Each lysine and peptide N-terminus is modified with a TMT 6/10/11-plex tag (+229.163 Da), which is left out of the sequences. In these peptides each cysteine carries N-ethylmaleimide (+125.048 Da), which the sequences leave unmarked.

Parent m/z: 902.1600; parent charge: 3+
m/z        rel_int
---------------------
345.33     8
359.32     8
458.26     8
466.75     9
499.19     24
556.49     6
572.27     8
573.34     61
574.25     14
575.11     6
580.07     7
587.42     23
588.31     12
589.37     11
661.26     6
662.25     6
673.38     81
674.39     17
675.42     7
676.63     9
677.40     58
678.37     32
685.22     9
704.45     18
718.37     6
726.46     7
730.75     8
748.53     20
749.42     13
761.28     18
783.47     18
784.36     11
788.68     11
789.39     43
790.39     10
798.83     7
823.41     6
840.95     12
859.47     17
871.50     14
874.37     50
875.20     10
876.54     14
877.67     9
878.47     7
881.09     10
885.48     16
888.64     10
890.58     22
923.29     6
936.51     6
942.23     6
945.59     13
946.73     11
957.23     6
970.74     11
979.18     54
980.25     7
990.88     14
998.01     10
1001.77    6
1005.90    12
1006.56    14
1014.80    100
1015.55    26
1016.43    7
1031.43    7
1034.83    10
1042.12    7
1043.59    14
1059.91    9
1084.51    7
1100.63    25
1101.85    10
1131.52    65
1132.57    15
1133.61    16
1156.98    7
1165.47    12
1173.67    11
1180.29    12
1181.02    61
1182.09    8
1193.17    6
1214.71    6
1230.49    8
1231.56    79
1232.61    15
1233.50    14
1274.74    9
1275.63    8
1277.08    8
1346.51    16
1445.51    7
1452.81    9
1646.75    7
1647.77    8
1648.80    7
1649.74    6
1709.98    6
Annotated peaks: 677.40: y4 | 748.53: y5 +A | 1646.75: y12 | 1059.91: y16++ | 587.42: b1 +K | 1173.67: b6 | 726.46: b8++ +FM | 783.47: b9++ +N | 840.95: b10++ +N | 979.18: b12++ +NY | 1014.80: b13++ +A | 1165.47: b16++ +PGF | 359.32: y1-NH3 | 888.64: b11-H2O++ | 588.31: b1 M+1 | 678.37: y4 M+1 | 1647.77: y12 M+1
First choice: KPQFVDFMNNNYAPGFK (confidence 0.99)
Formula: C118[13C]12H193N26[15N]3O31S | Monoisotopic mass: 2703.4452 Da | Error: +4.8 ppm

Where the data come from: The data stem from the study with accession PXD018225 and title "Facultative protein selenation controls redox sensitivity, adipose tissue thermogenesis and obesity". organism=Mus musculus. The protease here was trypsin. MS2 spectra: CID, acquired on LTQ Orbitrap Velos. Expect fragment mass errors of up to 0.5 m/z.